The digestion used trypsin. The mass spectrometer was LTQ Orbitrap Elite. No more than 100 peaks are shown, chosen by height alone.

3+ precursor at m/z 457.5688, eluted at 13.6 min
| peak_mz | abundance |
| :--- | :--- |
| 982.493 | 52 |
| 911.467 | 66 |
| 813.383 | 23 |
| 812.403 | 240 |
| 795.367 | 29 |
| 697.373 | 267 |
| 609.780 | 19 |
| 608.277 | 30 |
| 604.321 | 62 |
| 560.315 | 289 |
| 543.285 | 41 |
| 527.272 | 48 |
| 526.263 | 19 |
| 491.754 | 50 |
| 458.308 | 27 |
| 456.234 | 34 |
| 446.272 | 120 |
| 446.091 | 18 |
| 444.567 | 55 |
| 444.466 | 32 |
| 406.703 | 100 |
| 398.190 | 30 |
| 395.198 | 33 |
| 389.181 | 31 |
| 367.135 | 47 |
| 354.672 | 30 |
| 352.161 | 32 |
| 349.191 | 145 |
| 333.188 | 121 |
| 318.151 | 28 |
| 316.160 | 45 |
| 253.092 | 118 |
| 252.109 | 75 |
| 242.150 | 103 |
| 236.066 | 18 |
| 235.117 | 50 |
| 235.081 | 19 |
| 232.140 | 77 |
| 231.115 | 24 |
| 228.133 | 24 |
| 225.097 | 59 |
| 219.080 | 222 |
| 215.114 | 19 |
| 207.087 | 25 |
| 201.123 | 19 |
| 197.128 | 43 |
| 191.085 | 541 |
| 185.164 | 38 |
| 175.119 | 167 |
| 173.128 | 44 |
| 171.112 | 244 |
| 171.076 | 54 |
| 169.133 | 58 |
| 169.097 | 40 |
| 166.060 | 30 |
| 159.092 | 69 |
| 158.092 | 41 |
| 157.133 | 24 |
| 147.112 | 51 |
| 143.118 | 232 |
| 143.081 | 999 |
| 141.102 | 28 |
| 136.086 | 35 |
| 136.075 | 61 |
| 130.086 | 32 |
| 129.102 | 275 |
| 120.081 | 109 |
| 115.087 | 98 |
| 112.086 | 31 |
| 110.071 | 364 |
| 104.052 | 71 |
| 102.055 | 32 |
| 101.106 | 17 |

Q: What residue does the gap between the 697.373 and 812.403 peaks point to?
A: gap=115.030; residue=aspartate (D); residue mass=115.027

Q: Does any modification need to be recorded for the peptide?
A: Nope.

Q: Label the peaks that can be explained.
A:
104.052: immonium M
110.071: immonium H
112.086: immonium R-NH3
115.087: int(AA-CO)
143.081: int(AA)
143.118: int(VA-CO)
158.092: y1-NH3
171.112: int(VA)
175.119: y1
191.085: a2
215.114: y2-NH3
219.080: b2
225.097: int(DH-CO)
228.133: int(NL)
231.115: int(MV)
232.140: y2
242.150: int(VAA)
252.109: int(HN)
253.092: int(DH)
316.160: y3-NH3
318.151: b3
333.188: y3
349.191: y6++
352.161: int(VDH)
367.135: int(DHN)
389.181: b4
398.190: y7-NH3++
406.703: y7++
446.272: y4
491.754: y9++
527.272: y10++
543.285: y5-NH3
560.315: y5
697.373: y6
795.367: y7-NH3
812.403: y7
911.467: y8
982.493: y9

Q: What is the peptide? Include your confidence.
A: SMVAAVDHNLTGR [secure]